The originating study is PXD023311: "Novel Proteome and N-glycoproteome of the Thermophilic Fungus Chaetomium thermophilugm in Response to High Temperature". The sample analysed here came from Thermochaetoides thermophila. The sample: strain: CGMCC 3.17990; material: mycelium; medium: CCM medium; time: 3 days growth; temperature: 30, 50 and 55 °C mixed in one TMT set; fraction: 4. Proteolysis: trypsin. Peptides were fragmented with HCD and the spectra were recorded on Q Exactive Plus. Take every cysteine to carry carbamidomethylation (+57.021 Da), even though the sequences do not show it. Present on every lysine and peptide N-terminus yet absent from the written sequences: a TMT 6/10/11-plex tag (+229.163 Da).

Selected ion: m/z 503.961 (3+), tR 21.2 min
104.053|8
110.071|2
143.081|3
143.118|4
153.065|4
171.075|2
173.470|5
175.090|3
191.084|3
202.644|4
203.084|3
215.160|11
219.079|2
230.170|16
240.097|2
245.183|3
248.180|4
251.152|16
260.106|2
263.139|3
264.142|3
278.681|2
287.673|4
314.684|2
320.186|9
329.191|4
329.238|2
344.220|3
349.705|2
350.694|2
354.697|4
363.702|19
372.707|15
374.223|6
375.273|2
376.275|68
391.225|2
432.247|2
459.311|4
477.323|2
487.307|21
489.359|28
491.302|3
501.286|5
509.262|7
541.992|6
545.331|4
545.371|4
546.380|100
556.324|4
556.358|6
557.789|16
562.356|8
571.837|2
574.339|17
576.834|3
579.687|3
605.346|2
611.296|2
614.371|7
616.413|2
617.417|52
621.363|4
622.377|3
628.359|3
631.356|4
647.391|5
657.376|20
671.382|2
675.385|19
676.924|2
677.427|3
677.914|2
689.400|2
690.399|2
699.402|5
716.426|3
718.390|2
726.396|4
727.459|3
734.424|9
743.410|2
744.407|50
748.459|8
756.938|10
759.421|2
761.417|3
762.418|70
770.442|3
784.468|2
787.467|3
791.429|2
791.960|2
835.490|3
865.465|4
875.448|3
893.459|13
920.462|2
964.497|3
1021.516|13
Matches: {"SGLSTSMAGLK": "99%"}
Bond coverage: 9 of 10
Species: Chaetomium thermophilum
Peptide ends: one end was not made by the enzyme
Identified fragments:
104.053 → M immonium
175.090 → internal MA-CO
191.084 → internal SM-CO
203.084 → internal MA
219.079 → internal SM
230.170 → tag ion
245.183 → y2(2+)
260.106 → internal MAG
374.223 → b2
376.275 → y1
459.311 → a3
487.307 → b3
489.359 → y2
546.380 → y3
556.324 → b4-H2O
574.339 → b4
617.417 → y4
647.391 → a5
657.376 → b5-H2O
675.385 → b5
734.424 → a6
744.407 → b6-H2O
748.459 → y5
762.418 → b6
835.490 → y6
865.465 → a7
875.448 → b7-H2O
893.459 → b7
964.497 → b8
1021.516 → b9